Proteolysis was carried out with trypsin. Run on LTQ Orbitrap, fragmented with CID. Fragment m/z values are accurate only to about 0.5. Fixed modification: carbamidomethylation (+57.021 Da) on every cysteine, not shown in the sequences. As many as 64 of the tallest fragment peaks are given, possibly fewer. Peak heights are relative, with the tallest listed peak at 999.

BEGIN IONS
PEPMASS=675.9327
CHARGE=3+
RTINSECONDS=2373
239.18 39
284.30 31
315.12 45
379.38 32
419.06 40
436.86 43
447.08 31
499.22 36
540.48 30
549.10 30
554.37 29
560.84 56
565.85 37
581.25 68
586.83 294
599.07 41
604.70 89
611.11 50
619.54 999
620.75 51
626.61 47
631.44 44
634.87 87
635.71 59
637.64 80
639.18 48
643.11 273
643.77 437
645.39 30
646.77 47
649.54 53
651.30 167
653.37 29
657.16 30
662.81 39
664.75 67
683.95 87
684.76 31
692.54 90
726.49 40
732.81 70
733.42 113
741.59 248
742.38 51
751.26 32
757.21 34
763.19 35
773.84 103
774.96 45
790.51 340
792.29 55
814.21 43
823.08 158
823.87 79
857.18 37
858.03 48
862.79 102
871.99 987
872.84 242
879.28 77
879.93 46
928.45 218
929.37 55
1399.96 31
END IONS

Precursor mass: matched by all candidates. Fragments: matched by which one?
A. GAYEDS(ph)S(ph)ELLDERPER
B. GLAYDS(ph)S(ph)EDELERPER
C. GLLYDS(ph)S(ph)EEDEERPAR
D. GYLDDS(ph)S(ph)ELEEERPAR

The answer is C. The b and y ions that match come to 0 for A, 2 for B, 14 for C and 4 for D.

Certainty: confident
Marked peaks: y14+++ 619.54 | y13++ 871.99 | precursor-H3PO4+++ 643.77 | y12++ 790.51 | y12-H3PO4++ 741.59 | y14++ 928.45 | y13-H3PO4++ 823.08 | y13-H2O++ 862.79 | y11-H3PO4++ 683.95 | y11++ 732.81 | y10++ 649.54 | b6-H3PO4+ 631.44 | y7++ 436.86 | y9++ 565.85 | y4+ 499.22 | y6++ 379.38 | b3+ 284.30